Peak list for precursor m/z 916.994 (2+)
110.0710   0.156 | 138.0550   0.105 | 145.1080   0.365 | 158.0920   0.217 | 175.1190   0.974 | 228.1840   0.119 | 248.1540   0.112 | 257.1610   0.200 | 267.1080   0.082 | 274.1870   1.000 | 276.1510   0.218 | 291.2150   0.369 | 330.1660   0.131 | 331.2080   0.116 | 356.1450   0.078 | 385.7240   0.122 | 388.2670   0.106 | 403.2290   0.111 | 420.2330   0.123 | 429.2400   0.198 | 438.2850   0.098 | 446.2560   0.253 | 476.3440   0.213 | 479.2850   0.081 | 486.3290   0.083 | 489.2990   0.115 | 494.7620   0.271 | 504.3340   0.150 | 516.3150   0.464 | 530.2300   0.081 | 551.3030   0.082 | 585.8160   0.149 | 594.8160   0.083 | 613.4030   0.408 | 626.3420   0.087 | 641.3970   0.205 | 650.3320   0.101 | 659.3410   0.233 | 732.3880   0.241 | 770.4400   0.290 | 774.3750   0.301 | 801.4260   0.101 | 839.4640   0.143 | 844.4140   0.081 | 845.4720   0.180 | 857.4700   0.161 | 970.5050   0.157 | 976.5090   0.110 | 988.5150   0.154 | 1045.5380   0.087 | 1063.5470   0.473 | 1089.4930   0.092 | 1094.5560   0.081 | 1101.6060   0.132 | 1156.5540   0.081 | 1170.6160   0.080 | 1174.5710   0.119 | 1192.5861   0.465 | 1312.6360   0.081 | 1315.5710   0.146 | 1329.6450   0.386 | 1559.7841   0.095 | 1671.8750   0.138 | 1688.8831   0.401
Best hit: [iTRAQ4plex]-SK[iTRAQ4plex]HESMISELEVR
Assignment confidence: confident, 99%
Also possible: n/a
Modified residues: an iTRAQ 4-plex tag on the N-terminus and an iTRAQ 4-plex tag on K2
Molecular formula: C72[13C]6H133N21[15N]2O25S
Theoretical neutral mass: 1831.9706 Da
Intensity explained: 72%
Bond coverage: 12 of 12
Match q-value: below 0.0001
Protein match: Myosin-11 (Myh11, O08638)
Taxon: Mus musculus
Order not fixed by the main ion series: none
Fragment ions: 110.0710 -> imm H, 145.1080 -> whole tag, 158.0920 -> y1-17, 175.1190 -> y1, 257.1610 -> y2-17, 267.1080 -> int(HE), 274.1870 -> y2, 330.1660 -> int(ISE), 403.2290 -> y3, 476.3440 -> a2, 486.3290 -> b2-18, 494.7620 -> b6^2, 504.3340 -> b2, 516.3150 -> y4, 551.3030 -> b7^2, 585.8160 -> b8-18^2, 594.8160 -> b8^2, 613.4030 -> a3, 626.3420 -> int(K[iTRAQ4plex]HES), 641.3970 -> b3, 650.3320 -> b9-18^2, 659.3410 -> b9^2, 732.3880 -> y6, 770.4400 -> b4, 801.4260 -> y12^2, 839.4640 -> b5-18, 845.4720 -> y7, 857.4700 -> b5, 970.5050 -> b6-18, 976.5090 -> y8, 988.5150 -> b6, 1045.5380 -> y9-18, 1063.5470 -> y9, 1101.6060 -> b7, 1170.6160 -> b8-18, 1174.5710 -> y10-18, 1192.5861 -> y10, 1312.6360 -> y11-17, 1329.6450 -> y11, 1559.7841 -> b11

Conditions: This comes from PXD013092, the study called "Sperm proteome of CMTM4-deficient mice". The analysed material came from Mus musculus. Conditions of this sample: material: sperm; itraq mix: Cmtm4 knockout and wild type. The enzyme used for digestion was trypsin. Tandem mass spectra were obtained on Q Exactive.